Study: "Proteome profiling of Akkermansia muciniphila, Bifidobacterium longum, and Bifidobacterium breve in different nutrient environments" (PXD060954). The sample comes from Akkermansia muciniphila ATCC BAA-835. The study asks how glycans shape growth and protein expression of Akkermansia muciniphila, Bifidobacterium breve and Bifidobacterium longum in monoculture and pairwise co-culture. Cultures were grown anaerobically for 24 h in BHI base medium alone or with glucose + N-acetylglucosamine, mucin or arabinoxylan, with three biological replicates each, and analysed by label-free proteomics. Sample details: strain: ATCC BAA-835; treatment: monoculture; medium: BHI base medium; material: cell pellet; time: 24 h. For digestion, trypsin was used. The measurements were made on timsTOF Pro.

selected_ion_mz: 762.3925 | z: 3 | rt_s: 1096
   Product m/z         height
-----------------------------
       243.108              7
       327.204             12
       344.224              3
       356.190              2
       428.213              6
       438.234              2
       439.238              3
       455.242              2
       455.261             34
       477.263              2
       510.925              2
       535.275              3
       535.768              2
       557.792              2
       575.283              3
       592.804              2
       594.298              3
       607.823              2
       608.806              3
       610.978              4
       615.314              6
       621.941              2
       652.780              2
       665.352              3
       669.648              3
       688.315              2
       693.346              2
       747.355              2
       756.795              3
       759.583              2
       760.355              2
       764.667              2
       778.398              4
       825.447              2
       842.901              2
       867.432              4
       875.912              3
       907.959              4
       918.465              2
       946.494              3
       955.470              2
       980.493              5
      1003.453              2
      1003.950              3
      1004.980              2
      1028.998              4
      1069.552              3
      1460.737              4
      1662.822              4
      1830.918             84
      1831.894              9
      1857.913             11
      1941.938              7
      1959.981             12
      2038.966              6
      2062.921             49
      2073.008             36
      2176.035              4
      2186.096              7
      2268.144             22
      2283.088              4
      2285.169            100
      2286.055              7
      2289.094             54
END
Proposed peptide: VLNQPATTMIFPGHGPYTNVK [near certain]
Chemical formula: C104H161N27O29S
Error: -5.1 ppm
Explained intensity: 55%
Annotated peaks: 327.204 -> b3; 356.190 -> internal LNQ; 438.234 -> b4-NH3; 455.261 -> b4; 535.275 -> y10^2; 575.283 -> internal PYTNV; 608.806 -> y11^2; 615.314 -> internal PATTMI; 665.352 -> y12^2; 778.398 -> y7; 825.447 -> b8; 867.432 -> y16^2; 955.470 -> y9-NH3; 1069.552 -> b10; 1460.737 -> y13; 1662.822 -> y15; 1830.918 -> y17; 1941.938 -> y18-NH3; 2073.008 -> y19; 2186.096 -> y20; 2285.169 -> p